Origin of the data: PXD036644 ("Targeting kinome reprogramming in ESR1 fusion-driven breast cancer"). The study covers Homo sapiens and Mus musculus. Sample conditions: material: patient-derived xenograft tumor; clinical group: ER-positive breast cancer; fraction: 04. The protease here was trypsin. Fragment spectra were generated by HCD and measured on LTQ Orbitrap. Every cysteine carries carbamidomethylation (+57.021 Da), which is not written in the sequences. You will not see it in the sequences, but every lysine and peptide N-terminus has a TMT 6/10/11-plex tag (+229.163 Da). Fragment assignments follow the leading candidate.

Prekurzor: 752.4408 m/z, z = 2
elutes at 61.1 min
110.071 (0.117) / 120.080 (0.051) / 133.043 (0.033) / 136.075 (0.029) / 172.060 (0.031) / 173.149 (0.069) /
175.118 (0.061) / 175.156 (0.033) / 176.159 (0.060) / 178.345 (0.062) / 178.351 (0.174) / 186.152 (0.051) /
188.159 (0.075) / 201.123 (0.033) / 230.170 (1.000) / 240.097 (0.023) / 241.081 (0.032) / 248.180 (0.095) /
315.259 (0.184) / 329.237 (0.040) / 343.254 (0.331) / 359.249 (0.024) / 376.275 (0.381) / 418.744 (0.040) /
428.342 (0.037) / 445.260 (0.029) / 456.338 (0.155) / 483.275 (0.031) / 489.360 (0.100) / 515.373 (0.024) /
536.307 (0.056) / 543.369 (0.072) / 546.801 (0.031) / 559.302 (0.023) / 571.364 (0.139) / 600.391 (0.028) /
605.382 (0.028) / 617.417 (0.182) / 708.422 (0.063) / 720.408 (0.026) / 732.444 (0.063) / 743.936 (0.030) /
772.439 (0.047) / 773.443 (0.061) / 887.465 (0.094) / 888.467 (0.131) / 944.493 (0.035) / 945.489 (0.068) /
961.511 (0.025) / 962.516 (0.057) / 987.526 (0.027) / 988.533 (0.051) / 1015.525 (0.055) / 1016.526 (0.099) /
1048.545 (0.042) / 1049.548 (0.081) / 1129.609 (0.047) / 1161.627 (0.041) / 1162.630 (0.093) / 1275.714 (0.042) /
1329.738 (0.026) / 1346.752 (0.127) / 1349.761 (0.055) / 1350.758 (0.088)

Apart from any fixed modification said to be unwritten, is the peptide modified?
Nope.

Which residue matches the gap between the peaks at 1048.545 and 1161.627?
For a gap of 113.082, the match is leucine or isoleucine (L/I), with residue mass 113.084.

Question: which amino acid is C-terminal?
K, lysine.

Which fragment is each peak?
y1 376.275; y2 489.360; y4 617.417; y5 732.444; y8 961.511; y9 1048.545; y10 1161.627; b1 343.254; b2 456.338; b3 543.369; b4 600.391; b6 772.439; b7 887.465; b8 944.493; b9 1015.525; y1-NH3 359.249; a1 315.259; a2 428.342; a3 515.373; a9 987.526; tag ion 230.170

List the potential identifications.
LLSGGDDGALK (99%)

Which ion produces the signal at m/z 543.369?
The ion observed at m/z 543.369 is b3. It represents the first 3 residues (LLS), charge 1+.

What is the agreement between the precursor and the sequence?
The calculated value is m/z 752.4428, and the resulting error is -2.6 ppm.

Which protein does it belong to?
Glutamate-rich WD repeat-containing protein 1 (GRWD1, Q9BQ67, Homo sapiens), residues 323 to 333 (not unique: other genes encoding it, 1).

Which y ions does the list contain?
y1, y2, y4, y5, y8, y9 and y10.